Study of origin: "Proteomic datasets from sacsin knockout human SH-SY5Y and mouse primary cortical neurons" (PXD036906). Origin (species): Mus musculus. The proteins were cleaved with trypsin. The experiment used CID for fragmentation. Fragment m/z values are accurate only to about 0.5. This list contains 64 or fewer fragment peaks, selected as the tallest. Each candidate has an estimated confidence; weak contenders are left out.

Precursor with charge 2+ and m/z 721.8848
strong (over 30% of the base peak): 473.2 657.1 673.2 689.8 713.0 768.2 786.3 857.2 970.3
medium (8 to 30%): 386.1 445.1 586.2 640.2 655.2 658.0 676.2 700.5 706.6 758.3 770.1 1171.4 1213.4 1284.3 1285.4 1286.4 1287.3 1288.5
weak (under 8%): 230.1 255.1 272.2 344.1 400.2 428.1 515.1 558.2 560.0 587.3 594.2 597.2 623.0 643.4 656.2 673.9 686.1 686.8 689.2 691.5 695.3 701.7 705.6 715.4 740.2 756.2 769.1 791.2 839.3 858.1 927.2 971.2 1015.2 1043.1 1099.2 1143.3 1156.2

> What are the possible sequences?
1. (+229.16)-GGEISIPC(+57.02)QPR	0.99

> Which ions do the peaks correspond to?
344.1 b2, 386.1 y6^2, 400.2 y3, 445.1 a3, 473.2 b3, 558.2 a4, 560.0 y4, 586.2 b4, 587.3 b4 M+1, 640.2 y5-NH3, 655.2 b5-H2O, 656.2 b5-H2O M+1, 657.1 y5, 658.0 y5 M+1, 673.2 b5, 713.0 precursor-H2O^2, 758.3 a6, 768.2 b6-H2O, 769.1 b6-H2O M+1, 770.1 y6, 786.3 b6, 839.3 y7-H2O, 857.2 y7, 858.1 y7 M+1, 970.3 y8, 971.2 y8 M+1, 1171.4 b9

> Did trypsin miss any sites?
There are none.

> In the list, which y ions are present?
y3, y4, y5, y6, y7 and y8.

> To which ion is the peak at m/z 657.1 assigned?
mz=657.1; ion=y5; description=the last 5 residues (PCQPR), charge 1+